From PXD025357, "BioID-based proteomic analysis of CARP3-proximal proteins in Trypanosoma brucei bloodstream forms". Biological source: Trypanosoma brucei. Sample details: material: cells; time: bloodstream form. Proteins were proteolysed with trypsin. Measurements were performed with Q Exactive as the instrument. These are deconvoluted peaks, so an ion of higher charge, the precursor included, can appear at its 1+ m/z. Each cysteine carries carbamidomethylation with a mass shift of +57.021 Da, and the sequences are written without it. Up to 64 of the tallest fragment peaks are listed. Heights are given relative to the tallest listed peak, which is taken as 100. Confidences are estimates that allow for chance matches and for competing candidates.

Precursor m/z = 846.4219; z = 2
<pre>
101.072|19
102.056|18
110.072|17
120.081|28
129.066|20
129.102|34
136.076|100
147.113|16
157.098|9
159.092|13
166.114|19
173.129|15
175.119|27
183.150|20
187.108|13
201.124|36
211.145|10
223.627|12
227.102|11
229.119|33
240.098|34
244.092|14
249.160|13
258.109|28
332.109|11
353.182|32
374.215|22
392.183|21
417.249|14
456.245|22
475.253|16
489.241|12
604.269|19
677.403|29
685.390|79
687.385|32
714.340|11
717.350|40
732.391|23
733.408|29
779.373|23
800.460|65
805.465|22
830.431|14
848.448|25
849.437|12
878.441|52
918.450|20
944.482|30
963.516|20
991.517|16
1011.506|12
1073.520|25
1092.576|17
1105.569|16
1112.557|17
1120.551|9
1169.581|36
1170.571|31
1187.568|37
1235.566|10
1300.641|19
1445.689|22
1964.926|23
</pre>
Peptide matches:
#1 EVYLNENLIDDAGAR (probable)
PTMs: none
Source protein: Paraflagellar rod component (Tb10.6k15.0810, Q38A18)
Residues: 78-92
Organism: Trypanosoma brucei
Measured neutral mass: 1690.829 Da
Fragment annotation: {"a1": 102.056, "immonium Y": 136.076, "y1": 175.119, "a2": 201.124, "b2": 229.119, "internal-DAG": 244.092, "y4": 374.215, "b3": 392.183, "internal-NLID": 456.245, "y5": 489.241, "y6": 604.269, "y7": 717.350, "y8": 830.431, "y9": 944.482, "y10": 1073.520, "y11": 1187.568, "y12": 1300.641, "y13-H2O": 1445.689}